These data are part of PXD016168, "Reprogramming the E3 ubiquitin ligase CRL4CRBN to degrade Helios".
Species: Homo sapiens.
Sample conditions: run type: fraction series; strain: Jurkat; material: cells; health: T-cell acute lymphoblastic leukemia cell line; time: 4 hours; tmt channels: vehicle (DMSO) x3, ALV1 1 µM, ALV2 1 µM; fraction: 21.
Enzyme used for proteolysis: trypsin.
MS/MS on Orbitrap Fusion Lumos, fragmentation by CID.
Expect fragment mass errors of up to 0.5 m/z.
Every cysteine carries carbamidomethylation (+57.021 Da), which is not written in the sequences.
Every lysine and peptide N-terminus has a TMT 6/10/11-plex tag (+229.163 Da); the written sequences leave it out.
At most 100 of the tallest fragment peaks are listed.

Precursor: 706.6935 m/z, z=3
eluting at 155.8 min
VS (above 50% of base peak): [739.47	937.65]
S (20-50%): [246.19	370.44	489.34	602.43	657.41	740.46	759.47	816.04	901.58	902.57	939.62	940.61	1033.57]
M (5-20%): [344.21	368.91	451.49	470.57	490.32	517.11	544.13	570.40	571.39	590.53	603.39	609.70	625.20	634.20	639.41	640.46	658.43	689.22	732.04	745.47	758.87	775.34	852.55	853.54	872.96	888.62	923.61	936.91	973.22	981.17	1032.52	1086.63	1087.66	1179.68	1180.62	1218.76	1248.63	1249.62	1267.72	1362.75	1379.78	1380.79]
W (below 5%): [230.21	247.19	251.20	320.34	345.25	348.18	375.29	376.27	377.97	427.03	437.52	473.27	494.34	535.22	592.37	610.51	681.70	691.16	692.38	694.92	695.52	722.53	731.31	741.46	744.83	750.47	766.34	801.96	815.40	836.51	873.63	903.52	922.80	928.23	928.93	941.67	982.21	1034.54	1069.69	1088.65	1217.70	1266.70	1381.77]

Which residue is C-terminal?
R, that is, arginine.

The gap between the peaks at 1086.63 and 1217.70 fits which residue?
That is a gap of 131.07, so it matches methionine (M) (residue mass 131.04).

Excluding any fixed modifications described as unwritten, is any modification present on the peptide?
No, none to report.

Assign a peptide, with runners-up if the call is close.
NPESPFMFSLHLNEAR (confidence 0.99)

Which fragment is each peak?
y2 (246.19) | b1 (344.21) | y6^2+ (370.44) | y3 (375.29) | b6^2+ (451.49) | y8^2+ (470.57) | y4 (489.34) | y4 13C (490.32) | y13^3+ or b7^2+ (517.11) | y9^2+ (544.13) | b3 (570.40) | b3 13C (571.39) | y5 (602.43) | y5 13C (603.39) | y10^2+ (609.70) | b4-18 (639.41) | b4 (657.41) | b4 13C (658.43) | y6 (739.47) | y6 13C (740.46) | b11^2+ (758.87) | y13^2+ (775.34) | y7 (852.55) | y7 13C (853.54) | b6 (901.58) | y8 (939.62) | b7 (1032.52) | y9 (1086.63) | b8 (1179.68) | y10 (1217.70) | b9-18 (1248.63) | b9-17 (1249.62) | b9 (1266.70) | b10-17 (1362.75) | b10 (1379.78)